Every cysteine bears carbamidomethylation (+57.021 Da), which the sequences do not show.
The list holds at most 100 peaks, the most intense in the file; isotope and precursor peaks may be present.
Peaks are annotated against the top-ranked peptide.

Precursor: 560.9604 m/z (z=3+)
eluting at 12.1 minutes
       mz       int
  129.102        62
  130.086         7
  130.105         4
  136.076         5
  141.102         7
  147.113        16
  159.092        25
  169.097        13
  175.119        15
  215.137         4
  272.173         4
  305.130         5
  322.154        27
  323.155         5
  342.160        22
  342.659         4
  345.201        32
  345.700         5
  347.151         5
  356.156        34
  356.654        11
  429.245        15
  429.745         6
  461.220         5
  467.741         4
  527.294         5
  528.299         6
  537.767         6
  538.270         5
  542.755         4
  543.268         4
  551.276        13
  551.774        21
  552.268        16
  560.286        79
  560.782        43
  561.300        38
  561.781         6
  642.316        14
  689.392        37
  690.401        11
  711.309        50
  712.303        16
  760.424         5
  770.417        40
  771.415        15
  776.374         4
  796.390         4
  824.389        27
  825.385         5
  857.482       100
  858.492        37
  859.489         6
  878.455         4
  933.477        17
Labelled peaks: int(PA-CO) (141.10), int(PA) (169.10), y1 (175.12), y6^2 (345.20), y6^2 isotope (345.70), b7-H2O^2 (347.15), b7^2 (356.16), b7^2 isotope (356.65), y8^2 (429.25), y8^2 isotope (429.75), b9^2 (461.22), y6 (689.39), y6 isotope (690.40), b7 (711.31), y7 (760.42), a8 (796.39), b8 (824.39), b8 isotope (825.39), y8 (857.48), y8 isotope (858.49), y8 2nd isotope (859.49)
Candidates: {"KDGGESHIPAPTSTKR": "high"}
Chemical formula: C70H117N23O25
Precursor error: +0.2 ppm
Matched intensity: 44%
Backbone bonds with an ion: 5 of 15
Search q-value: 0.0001
Observed mass: 1679.859 Da
Probably co-isolated: WYKDGHSVK, charge 2, m/z 560.28; its peaks: y1 (147.11), y5 (527.29), y6 (642.32), y7 (770.42), y8 (933.48)

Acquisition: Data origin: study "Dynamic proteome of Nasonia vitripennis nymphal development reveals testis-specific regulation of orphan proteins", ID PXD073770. Species: Nasonia vitripennis. Tissues crushed in liquid nitrogen, lysed in PBS with 0.1% SDS and protease inhibitors; 15 µg short-run SDS-PAGE, single band in-gel reduced, alkylated, trypsin-digested; label-free nanoLC-MS/MS on Q Exactive HF. Protease used: trypsin. Mass spectrometer: Q Exactive HF.